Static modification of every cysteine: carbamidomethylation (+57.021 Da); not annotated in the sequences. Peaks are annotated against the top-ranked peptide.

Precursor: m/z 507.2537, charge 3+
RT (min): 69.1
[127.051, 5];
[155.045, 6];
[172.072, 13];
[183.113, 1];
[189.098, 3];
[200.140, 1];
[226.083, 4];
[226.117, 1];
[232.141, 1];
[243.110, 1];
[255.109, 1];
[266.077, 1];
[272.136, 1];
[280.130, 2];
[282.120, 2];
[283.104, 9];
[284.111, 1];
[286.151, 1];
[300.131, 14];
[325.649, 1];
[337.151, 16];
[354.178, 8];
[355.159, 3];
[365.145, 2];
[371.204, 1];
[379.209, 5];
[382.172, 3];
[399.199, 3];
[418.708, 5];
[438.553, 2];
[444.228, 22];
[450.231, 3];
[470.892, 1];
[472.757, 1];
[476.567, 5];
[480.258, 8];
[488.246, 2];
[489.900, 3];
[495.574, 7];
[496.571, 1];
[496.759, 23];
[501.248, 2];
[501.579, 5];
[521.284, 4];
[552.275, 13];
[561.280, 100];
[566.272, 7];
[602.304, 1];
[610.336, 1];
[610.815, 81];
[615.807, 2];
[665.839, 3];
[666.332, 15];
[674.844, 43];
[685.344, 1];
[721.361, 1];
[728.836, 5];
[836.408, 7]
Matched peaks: 155.045 -> b2-NH3; 172.072 -> b2; 226.117 -> int. PQ; 232.141 -> y2; 243.110 -> int. NQ; 272.136 -> a3; 282.120 -> b3-H2O; 283.104 -> b3-NH3; 286.151 -> int. ER; 300.131 -> b3; 371.204 -> a4; 379.209 -> y3; 382.172 -> b4-NH3; 399.199 -> b4; 418.708 -> y7^2+; 450.231 -> y11^3+; 480.258 -> y4; 488.246 -> y8-NH3^2+; 496.759 -> y8^2+; 501.248 -> parent-H2O^3+; 501.579 -> parent-NH3^3+; 552.275 -> y9-H2O^2+; 561.280 -> y9^2+; 602.304 -> y10-NH3^2+; 610.815 -> y10^2+; 665.839 -> y11-H2O^2+; 666.332 -> b6-H2O; 674.844 -> y11^2+; 836.408 -> y7
Top hit: GNQVERPQMTFGR (almost certain)
Molecular formula: C63H102N22O20S | Calculated monoisotopic mass: 1518.7361 Da | Explained intensity: 77% | Bond coverage: 8 of 12 | Taxon: Homo sapiens

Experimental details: organism=Homo sapiens. The protein sample was treated with trypsin for digestion. The spectra were recorded with HCD fragmentation.